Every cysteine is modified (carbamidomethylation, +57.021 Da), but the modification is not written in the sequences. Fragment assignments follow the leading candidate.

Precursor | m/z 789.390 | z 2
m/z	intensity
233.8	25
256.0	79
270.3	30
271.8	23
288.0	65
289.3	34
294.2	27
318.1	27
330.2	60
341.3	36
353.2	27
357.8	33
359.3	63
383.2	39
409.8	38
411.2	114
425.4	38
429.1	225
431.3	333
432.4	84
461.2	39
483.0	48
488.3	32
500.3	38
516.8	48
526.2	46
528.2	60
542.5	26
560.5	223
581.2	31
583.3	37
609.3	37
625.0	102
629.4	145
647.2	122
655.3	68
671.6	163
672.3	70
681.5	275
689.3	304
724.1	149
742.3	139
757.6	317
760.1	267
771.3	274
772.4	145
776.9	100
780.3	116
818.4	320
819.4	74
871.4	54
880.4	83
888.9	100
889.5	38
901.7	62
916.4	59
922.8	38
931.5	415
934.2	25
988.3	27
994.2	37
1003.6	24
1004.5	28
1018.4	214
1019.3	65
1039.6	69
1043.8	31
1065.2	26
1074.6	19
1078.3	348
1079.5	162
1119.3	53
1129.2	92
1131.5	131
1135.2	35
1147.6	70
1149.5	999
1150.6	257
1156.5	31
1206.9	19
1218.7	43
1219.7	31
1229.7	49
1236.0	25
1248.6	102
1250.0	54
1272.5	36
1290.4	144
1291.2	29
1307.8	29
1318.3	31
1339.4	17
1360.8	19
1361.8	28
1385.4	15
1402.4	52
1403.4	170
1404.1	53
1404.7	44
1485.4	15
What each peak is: 288.0 (y2+ +LR); 431.3 (y3+ +E(me)); 560.5 (y4+ +E); 689.3 (y5+ +E); 818.4 (y6+ +E); 931.5 (y7+ +L); 1078.3 (y8+ +M(ox)); 1149.5 (y9+ +A); 1248.6 (y10+ +V); 625.0 (y10++); 681.5 (y11++ +L); 330.2 (b3+ +SEL); 429.1 (b4+ +V); 500.3 (b5+ +A); 647.2 (b6+ +M(ox)); 760.1 (b7+ +L); 889.5 (b8+ +E); 1018.4 (b9+ +E); 1147.6 (b10+ +E); 1290.4 (b11+ +E(me)); 1403.4 (b12+ +L); 1131.5 (y9-H2O+); 411.2 (b4-H2O+); 742.3 (b7-H2O+); 871.4 (b8-H2O+); 1272.5 (b11-H2O+); 780.3 (precursor-H2O++); 432.4 (y3+ M+1); 819.4 (y6+ M+1); 1019.3 (b9+ M+1); 1150.6 (y9+ M+1)
Peptide call: SELVAM(ox)LEEEE(me)LR 85%; alternatively something else 15%
Elemental formula: C66H112N16O26S; Matched intensity: 60%; Cleavages seen: 11 of 12; From protein: ADP-ribosylation factor-like protein 1 (ARL1, P40616); Position in protein: 105-117; Taxon: Homo sapiens; Precursor neutral mass: 1576.765 Da

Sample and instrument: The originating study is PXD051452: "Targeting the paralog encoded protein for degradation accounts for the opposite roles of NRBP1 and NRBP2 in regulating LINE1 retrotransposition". organism=Homo sapiens. Protein cleavage by trypsin. The fragment scans are low resolution (about ±0.5 m/z).